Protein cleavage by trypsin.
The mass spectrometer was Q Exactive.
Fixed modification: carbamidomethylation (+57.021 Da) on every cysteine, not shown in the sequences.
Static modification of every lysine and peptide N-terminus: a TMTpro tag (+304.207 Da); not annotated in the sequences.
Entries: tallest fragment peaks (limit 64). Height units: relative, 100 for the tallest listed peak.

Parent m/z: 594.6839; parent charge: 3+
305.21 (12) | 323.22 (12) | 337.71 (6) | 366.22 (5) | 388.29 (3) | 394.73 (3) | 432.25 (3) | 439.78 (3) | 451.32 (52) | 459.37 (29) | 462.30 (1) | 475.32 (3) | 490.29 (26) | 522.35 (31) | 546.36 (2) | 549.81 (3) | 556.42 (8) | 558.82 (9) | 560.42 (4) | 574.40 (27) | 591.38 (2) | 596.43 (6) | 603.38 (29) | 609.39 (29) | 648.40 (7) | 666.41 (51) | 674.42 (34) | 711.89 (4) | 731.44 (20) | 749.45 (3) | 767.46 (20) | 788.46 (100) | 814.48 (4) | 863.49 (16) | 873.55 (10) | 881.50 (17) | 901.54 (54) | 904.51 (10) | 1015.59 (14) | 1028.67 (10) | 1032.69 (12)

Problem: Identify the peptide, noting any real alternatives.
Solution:
- GQIAGGINTGSAK 99%

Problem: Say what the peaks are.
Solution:
451.32,y1
522.35,y2
609.39,y3
666.41,y4
767.46,y5
881.50,y6
490.29,b2
603.38,b3
674.42,b4
731.44,b5
788.46,b6
901.54,b7
1015.59,b8
591.38,y3-H2O
648.40,y4-H2O
749.45,y5-H2O
863.49,y6-H2O
432.25,y6-H2O^2
462.30,a2
873.55,a7
305.21,whole tag

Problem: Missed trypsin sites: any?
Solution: None.

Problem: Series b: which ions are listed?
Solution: b2, b3, b4, b5, b6, b7 and b8.

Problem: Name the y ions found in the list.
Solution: y1, y2, y3, y4, y5 and y6.